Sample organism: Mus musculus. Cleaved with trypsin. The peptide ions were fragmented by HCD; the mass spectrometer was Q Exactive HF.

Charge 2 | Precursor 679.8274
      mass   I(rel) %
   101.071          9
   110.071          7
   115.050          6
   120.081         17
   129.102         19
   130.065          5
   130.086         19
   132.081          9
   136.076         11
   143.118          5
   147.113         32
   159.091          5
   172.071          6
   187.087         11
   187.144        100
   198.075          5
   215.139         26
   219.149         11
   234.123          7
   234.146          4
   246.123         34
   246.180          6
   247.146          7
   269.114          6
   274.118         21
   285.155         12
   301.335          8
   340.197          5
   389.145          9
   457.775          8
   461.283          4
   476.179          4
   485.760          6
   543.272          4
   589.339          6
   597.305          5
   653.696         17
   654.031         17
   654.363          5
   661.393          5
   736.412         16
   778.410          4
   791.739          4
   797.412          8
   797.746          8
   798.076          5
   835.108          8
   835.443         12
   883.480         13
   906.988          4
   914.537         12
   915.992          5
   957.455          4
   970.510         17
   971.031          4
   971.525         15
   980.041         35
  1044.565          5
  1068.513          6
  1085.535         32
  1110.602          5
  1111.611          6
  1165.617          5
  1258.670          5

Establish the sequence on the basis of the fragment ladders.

The precursor m/z of 679.8274 at charge 2+ translates to a neutral mass of 1357.640 Da.

y ladder (C-terminus first), start = water + proton (19.018):
y1 147.113: +128.095 = K
y2 234.146: +87.033 = S
y4 461.283: +227.137 = possibly A + R, or L/I + N, or Q + V
y5 589.339: +128.056 = Q
y6 736.412: +147.073 = F
y7 883.480: +147.068 = F
y8 970.510: +87.030 = S
y9 1085.535: +115.025 = D
Remaining mass between the last y ion and MH+: 273.11 = possibly S + W

b ions: N-terminus first, starting mass one proton (1.007):
b2 274.118: +273.111 = possibly S + W
b3 389.145: +115.027 = D
b4 476.179: +87.034 = S

Partial sequence: [273.111 Da]DSFFQ[227.137 Da]SK.

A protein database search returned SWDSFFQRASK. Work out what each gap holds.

The gap of 273.111 is SW, calculated 273.111.
The gap of 227.137 is RA, calculated 227.138.
Total: 1357.641 Da calculated, 1357.640 Da from the precursor.

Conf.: 99%
Identified fragments:
  101.071 Q immonium
  120.081 F immonium
  129.102 y1-H2O
  130.086 y1-NH3
  147.113 y1
  159.091 W immonium
  234.146 y2
  246.123 a2
  274.118 b2
  389.145 b3
  461.283 y4
  476.179 b4
  485.760 y8^2
  543.272 y9^2
  589.339 y5
  736.412 y6
  883.480 y7
  970.510 y8
  1068.513 y9-NH3
  1085.535 y9